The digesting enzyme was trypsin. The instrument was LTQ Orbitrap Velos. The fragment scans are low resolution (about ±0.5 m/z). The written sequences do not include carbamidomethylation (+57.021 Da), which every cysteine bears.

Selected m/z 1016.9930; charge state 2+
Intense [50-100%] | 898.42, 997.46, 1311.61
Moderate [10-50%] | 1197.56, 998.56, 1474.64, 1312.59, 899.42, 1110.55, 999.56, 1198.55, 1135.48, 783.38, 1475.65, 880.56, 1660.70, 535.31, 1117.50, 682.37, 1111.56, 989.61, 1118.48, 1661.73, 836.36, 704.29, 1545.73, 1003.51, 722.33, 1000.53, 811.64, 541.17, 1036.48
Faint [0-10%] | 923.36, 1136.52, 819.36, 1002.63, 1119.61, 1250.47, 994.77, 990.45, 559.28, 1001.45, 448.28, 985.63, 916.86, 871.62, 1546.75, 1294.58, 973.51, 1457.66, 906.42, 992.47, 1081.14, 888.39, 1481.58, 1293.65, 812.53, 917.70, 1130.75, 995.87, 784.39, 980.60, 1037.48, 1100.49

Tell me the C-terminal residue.
Lysine (K).

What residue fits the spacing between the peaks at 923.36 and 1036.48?
A difference of 113.12 is observed; it matches leucine or isoleucine (L/I), residue mass 113.08.

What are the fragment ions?
y(4): 448.28
y(5): 535.31
y(6): 682.37
y(7): 783.38
y(8): 898.42
y(9): 997.46
y(10): 1110.55
y(11): 1197.56
y(12): 1311.61
y(13): 1474.64
y(14): 1545.73
y(15): 1660.70
y(16)++: 880.56
y(17)++: 973.51
b(5): 559.28
b(6): 722.33
b(7): 836.36
b(8): 923.36
b(9): 1036.48
b(10): 1135.48
b(11): 1250.47
y(12)-H2O: 1293.65
y(12)-NH3: 1294.58
y(13)-NH3: 1457.66
y(16)-H2O++: 871.62
b(5)-H2O: 541.17
b(6)-H2O: 704.29
b(7)-NH3: 819.36
b(8)-NH3: 906.42
b(10)-H2O: 1117.50
b(13)-NH3: 1481.58
y(7) 13C: 784.39
y(8) 13C: 899.42
y(9) 13C: 998.56
b(9) 13C: 1037.48
y(10) 13C: 1111.56
b(10) 13C: 1136.52
y(11) 13C: 1198.55
y(12) 13C: 1312.59
y(13) 13C: 1475.65
y(14) 13C: 1546.75
y(15) 13C: 1661.73

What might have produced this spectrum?
SWVDAYNSLVDTFSSLTK
Assignment confidence: near certain

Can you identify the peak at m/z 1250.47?
At m/z 1250.47 the ion is b(11), which denotes the first 11 residues (SWVDAYNSLVD), charge 1+.